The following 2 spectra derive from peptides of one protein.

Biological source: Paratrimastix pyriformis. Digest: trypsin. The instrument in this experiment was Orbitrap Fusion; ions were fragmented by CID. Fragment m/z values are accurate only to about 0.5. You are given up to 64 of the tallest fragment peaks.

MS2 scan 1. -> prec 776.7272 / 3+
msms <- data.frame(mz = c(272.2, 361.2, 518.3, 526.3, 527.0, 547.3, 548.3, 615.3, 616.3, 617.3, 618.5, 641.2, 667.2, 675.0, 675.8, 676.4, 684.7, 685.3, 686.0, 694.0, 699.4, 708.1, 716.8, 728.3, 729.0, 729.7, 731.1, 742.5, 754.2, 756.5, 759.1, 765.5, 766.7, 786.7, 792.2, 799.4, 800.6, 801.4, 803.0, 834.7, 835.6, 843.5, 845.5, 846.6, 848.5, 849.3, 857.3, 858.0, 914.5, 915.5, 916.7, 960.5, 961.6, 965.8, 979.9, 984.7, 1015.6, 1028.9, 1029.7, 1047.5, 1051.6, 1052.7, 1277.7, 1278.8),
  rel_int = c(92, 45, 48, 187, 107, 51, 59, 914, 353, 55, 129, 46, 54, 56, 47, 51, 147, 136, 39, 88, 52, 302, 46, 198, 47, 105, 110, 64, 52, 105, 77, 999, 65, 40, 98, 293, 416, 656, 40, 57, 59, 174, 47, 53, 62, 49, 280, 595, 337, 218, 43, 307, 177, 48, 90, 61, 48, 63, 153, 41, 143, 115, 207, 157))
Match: (+229.16)-MWALNDSTEHDALPFVPR - 99%
Assigned peaks:
272.2  y(2)
361.2  b(1)
518.3  y(4)
526.3  y(9)^2
547.3  b(2)
615.3  y(5)
616.3  y(5) 13C
618.5  b(3)
641.2  y(11)^2
684.7  y(12)^2
708.1  b(10)^2
728.3  y(6)
731.1  b(4)
742.5  y(13)^2
756.5  b(11)-H2O^2
765.5  b(11)^2
792.2  b(12)-H2O^2 or b(12)-NH3^2
799.4  y(7) or y(14)^2
800.6  b(12)^2
845.5  b(5)
848.5  b(13)-H2O^2
857.3  b(13)^2
914.5  y(8)
915.5  y(8) 13C
960.5  b(6)
961.6  b(6) 13C
979.9  b(15)^2
984.7  y(17)^2
1028.9  b(16)^2
1047.5  b(7)
1051.6  y(9)
1052.7  y(9) 13C
1277.7  b(9)
1278.8  b(9) 13C

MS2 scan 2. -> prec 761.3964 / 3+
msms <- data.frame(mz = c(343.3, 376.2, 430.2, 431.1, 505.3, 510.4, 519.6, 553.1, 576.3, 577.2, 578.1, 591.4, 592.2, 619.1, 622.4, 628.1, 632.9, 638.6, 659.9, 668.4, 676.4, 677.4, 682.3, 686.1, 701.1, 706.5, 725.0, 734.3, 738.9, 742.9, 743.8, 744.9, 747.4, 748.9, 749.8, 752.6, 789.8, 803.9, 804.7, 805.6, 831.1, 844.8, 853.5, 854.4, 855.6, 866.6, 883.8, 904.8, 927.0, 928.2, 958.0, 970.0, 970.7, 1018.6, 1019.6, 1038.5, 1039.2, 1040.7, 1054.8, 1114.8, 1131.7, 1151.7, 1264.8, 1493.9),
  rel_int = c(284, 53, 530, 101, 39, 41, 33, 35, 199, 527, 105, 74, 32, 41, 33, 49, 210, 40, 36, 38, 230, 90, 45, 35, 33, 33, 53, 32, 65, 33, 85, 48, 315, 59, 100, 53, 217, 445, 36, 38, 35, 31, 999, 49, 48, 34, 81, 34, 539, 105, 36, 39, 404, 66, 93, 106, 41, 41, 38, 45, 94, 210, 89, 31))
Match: (+229.16)-FTLDC(+57.02)GDIINDLVFSPAR - 99%
Assigned peaks:
343.3  y(3)
430.2  y(4)
431.1  y(4) 13C
576.3  b(8)^2
577.2  y(5)
578.1  y(5) 13C
591.4  b(3)
592.2  b(3) 13C
632.9  b(9)^2
676.4  y(6)
677.4  y(6) 13C
706.5  b(4)
747.4  b(11)^2
803.9  b(12)^2
853.5  b(13)^2
927.0  b(14)^2
970.7  b(15)^2
1018.6  y(9)
1038.5  b(7)
1131.7  y(10)
1151.7  b(8)
1264.8  b(9)
1493.9  b(11)

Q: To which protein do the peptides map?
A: Guanine nucleotide-binding protein (PAPYR_234, A0ABQ8UVT2).

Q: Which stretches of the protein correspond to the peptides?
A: MWALNDSTEHDALPFVPR (45-62), FTLDCGDIINDLVFSPAR (232-249).

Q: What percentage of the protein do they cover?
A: 36/321 residues (11%).